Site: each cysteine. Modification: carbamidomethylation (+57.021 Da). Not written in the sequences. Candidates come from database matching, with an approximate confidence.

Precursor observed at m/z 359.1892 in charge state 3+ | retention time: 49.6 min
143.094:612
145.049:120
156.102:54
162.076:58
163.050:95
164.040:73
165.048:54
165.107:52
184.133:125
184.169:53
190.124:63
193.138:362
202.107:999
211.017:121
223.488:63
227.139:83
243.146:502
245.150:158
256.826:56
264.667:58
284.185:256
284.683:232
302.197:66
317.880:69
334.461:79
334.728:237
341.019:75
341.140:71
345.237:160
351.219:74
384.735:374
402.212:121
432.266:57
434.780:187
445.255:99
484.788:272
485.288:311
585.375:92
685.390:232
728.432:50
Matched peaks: no ion series assigned
Proposed peptides: {"LDFSHITSR": 0.60, "none of these": 0.40}
Observed mass: 1074.546 Da

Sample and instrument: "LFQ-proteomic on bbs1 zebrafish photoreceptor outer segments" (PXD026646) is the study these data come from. Sample species: Danio rerio. Sample conditions: material: photoreceptor outer segments (retina); genotype: wild type sibling; time: adult, 5 months; extract: sucrose gradient enriched outer segments. Digest: trypsin. Spectra were recorded on Q Exactive HF using HCD fragmentation.